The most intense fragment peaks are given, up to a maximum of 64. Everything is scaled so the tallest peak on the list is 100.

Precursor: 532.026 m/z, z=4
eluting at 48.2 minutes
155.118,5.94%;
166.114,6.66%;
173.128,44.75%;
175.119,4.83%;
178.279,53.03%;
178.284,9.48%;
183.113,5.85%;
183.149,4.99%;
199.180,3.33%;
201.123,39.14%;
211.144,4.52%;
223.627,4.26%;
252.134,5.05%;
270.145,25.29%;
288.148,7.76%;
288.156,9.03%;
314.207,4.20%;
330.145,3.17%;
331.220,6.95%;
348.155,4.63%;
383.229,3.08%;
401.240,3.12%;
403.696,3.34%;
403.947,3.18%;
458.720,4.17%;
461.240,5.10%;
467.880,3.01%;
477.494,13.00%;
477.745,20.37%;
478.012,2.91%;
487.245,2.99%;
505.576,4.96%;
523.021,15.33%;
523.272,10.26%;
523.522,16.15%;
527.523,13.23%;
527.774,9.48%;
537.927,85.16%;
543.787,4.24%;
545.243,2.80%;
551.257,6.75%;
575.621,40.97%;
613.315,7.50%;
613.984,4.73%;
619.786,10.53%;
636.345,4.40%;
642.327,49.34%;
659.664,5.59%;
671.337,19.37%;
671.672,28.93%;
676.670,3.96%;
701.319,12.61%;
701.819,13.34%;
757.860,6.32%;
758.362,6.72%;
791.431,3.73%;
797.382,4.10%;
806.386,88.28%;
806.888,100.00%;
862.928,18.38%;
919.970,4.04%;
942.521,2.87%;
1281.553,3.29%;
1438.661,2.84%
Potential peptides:
  LSSLLPLYHWAGPDEDRR | 99%
Calculated mass: 2124.0752 Da | Matched intensity: 76% | Cleavages seen: 13 of 17 | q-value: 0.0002 | Protein: Protein IolH (iolH, P42418) | Precursor neutral mass: 2124.075 Da | Stretches of unproven order: W10-D14
Peak identities: 806.888: y13++ iso1, 806.386: y13++, 537.927: y13+++, 642.327: y16+++, 173.128: a2, 575.621: y14+++, 201.123: b2, 671.672: y17+++ iso1, 270.145: b3-H2O, 671.337: y17+++, 862.928: y14++, 701.819: y11++ iso1, 527.523: p-H2O++++, 701.319: y11++, 619.786: y10++, 527.774: p-NH3++++, 288.156: b3, 288.148: y4++, 613.315: y15+++, 331.220: y2, 551.257: y9++, 758.362: y12++ iso1, 166.114: y2++, 757.860: y12++, 183.113: b2-H2O, 183.149: int. LP-CO, 505.576: y12+++, 175.119: y1, 211.144: int. LP, 223.627: y3++, 314.207: int. SLL, 797.382: y13-H2O++, 401.240: b4, 383.229: b4-H2O, 467.880: y11+++

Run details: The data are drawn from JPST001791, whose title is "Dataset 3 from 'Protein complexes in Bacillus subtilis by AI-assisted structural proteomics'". Organism: Bacillus subtilis subsp. subtilis str. 168. Recorded for this sample: strain: 168; material: cells, soluble proteome; treatment: in-cell crosslinking with DSSO; extract: crosslinked peptides enriched by cation exchange and size exclusion chromatography. Enzyme: trypsin. Instrument for these spectra: Orbitrap Fusion Lumos.